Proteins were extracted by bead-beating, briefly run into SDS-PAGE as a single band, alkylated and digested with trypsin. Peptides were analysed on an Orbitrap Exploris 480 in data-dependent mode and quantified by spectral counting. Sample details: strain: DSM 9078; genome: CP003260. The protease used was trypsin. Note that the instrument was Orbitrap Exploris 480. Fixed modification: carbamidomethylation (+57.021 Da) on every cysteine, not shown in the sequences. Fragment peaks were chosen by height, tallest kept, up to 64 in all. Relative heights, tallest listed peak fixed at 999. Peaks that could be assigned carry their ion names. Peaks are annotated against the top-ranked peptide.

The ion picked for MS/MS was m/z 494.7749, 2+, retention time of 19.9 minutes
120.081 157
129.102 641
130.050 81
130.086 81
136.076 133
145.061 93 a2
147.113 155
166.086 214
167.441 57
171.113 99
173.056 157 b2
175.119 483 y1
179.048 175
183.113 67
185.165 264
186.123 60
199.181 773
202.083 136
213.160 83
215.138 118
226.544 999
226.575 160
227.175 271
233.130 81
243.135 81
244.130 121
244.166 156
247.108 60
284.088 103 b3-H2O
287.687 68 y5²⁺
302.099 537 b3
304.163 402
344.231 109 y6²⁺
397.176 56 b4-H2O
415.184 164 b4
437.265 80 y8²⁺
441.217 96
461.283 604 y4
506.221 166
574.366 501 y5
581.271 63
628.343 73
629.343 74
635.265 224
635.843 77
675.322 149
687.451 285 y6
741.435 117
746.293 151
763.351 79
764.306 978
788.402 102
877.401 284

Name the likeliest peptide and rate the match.
DGELIGTKR
ID confidence: 0.99